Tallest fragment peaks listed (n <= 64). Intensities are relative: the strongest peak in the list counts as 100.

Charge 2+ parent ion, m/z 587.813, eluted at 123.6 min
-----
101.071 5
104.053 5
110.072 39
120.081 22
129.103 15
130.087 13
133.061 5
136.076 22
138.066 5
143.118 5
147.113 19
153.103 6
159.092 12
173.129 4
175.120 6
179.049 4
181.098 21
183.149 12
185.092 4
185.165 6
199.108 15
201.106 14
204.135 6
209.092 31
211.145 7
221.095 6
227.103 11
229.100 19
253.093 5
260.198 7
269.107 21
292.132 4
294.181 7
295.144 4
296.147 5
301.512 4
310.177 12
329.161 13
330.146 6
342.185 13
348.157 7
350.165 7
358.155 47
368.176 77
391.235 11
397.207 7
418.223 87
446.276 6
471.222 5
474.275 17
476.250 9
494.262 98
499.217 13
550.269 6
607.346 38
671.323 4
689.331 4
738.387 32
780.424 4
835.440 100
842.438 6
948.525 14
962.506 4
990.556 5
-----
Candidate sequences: {"EPLPMLPSYK": "99%"}
PTMs: none
Molecular formula: C55H87N11O15S
Calculated monoisotopic mass: 1173.6104 Da
Matched intensity: 59%
Backbone bonds with an ion: 8 of 9
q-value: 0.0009
Neutral mass: 1173.611 Da
Stretches of unproven order: E1-P2
Annotated peaks: 104.053: imm(M), 129.103: y1-H2O, 130.087: y1-NH3, 136.076: imm(Y), 147.113: y1, 183.149: int. PL-CO, 185.092: int. PS, 199.108: a2, 201.106: int. PM-CO, 209.092: b2-H2O, 211.145: int. PL, 227.103: b2, 229.100: int. PM, 310.177: y2, 330.146: int. PSY-H2O, 342.185: int. LPM, 348.157: int. PSY, 397.207: y3, 418.223: y7²⁺, 476.250: y4-H2O, 494.262: y4, 550.269: b5-H2O, 607.346: y5, 689.331: int. PMLPSY, 738.387: y6, 835.440: y7, 948.525: y8

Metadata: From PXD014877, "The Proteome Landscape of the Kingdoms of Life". Digestion of the proteins employed trypsin. The measurements used Q Exactive as the mass spectrometer and HCD for fragmentation.